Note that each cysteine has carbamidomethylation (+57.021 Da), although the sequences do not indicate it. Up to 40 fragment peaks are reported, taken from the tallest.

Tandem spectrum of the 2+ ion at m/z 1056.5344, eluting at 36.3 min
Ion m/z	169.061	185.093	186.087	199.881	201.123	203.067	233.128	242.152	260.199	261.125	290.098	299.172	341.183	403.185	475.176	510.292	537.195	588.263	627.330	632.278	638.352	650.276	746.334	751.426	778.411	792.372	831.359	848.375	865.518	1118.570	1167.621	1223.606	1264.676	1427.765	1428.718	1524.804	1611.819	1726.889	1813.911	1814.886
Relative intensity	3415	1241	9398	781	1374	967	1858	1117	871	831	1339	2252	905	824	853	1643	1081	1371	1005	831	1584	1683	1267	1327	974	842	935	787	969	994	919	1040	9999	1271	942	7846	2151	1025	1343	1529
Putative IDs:
1) GQISDSPYPSSELLQSYLK	0.99
Mods: none | Formula: C94H146N22O33 | Precursor mass error: +5.7 ppm | Explained intensity: 77% | Bonds covered: 11 of 18 | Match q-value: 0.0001 | Precursor neutral mass: 2111.054 Da | Order not shown by the fragments: G1-Q2, S4-D5, S10-L13, S16-Y17, L18-K19
Assigned peaks: 169.061 -> b2-NH3, 185.093 -> internal SP, 186.087 -> b2, 201.123 -> internal IS, 203.067 -> internal SD, 233.128 -> internal PY-CO, 242.152 -> internal QI, 260.199 -> y2, 261.125 -> internal PY, 290.098 -> internal SDS, 299.172 -> b3, 403.185 -> internal ISDS, 510.292 -> y4, 588.263 -> b6, 638.352 -> y5, 751.426 -> y6, 831.359 -> b8-NH3, 848.375 -> b8, 1167.621 -> y10, 1264.676 -> y11, 1427.765 -> y12, 1524.804 -> y13, 1611.819 -> y14, 1813.911 -> y16

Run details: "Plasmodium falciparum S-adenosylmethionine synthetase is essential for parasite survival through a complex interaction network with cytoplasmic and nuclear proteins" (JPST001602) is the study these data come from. Sample conditions: organism: Plasmodium falciparum; strain: NF54; extract: streptavidin pull-down of biotinylated proteins; method: nanoLC-MS/MS Orbitrap Exploris 480 DDA positive mode. Cleavage enzyme: trypsin. MS/MS fragmentation: HCD.